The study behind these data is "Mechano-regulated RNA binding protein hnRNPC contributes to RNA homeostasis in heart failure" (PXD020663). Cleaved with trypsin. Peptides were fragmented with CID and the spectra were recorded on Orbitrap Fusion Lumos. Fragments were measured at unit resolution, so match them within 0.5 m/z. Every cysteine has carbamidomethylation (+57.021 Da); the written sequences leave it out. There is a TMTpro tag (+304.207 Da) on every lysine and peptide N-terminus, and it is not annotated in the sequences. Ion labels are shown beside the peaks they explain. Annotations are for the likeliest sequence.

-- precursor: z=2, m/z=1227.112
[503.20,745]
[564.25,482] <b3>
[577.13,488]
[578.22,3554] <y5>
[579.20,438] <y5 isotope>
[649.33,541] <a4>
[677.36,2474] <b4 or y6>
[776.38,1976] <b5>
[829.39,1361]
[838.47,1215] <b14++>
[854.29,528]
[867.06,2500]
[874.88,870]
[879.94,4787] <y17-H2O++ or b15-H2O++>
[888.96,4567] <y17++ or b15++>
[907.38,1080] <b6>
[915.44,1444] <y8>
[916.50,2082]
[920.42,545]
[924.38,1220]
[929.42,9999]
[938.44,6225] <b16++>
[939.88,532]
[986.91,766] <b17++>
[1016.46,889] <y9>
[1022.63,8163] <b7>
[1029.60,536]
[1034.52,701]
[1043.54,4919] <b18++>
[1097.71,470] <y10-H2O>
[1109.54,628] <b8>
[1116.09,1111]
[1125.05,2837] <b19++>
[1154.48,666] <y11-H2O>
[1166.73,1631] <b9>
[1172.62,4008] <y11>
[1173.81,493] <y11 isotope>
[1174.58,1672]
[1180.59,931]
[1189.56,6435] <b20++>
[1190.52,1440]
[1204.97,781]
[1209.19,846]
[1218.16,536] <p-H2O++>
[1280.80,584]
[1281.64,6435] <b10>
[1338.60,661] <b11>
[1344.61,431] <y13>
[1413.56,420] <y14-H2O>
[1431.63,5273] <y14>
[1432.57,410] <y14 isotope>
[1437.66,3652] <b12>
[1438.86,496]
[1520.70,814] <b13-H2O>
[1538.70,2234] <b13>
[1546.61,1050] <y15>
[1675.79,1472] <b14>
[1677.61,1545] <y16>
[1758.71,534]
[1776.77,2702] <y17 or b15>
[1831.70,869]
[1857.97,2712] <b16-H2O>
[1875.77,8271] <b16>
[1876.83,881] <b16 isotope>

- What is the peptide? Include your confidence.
  TTGIVMDSGDGVTHTVPIYEG - 99%